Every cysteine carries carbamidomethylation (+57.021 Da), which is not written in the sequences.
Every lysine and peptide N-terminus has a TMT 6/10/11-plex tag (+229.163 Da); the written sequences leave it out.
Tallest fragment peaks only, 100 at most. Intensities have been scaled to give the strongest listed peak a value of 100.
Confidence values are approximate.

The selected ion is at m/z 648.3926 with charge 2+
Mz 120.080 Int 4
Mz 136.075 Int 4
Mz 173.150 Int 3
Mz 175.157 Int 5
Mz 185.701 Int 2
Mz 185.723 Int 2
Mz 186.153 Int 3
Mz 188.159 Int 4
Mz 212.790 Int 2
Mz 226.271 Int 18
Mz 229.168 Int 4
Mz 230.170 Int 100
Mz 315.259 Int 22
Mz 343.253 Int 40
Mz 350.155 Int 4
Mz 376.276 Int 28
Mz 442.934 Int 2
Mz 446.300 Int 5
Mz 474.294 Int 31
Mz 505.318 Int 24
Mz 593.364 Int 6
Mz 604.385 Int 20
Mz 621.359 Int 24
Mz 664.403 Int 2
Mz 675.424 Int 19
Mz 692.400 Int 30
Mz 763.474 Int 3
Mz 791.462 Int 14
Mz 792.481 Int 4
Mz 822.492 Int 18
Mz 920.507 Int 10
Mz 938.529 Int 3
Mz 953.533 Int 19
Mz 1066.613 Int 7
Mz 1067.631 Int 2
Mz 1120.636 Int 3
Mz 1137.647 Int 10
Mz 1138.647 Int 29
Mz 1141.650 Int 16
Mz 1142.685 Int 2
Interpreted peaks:
ion	m/z
imm(F)	120.080
whole tag	230.170
a1	315.259
b1	343.253
int MFA	350.155
y1	376.276
a2	446.300
b2	474.294
y2	505.318
a3	593.364
y3	604.385
b3	621.359
a4	664.403
y4	675.424
b4	692.400
a5	763.474
b5	791.462
y5	822.492
b6	920.507
y6	953.533
Possible peptides: {"LMFAVEK": 0.99}
Modifications: only the fixed ones | Calculated mass: 1294.7725 Da | Error: -1.4 ppm | Matched intensity: 77% | Backbone bonds with an ion: 6 of 6 | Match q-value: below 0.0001 | Source protein: Protein odr-4 homolog (ODR4, Q5SWX8) | Taxon: Homo sapiens | Measured neutral mass: 1294.771 Da | Residues whose order the peaks leave open: none

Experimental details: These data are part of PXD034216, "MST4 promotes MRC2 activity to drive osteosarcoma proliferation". Taxonomy: Homo sapiens. Sample conditions: strain: SaOS-2; material: osteosarcoma cells; tmt mix: MST4 overexpression and empty vector control, three replicates each. Proteolytic enzyme: trypsin. Instrument = Orbitrap Fusion; fragmentation = HCD.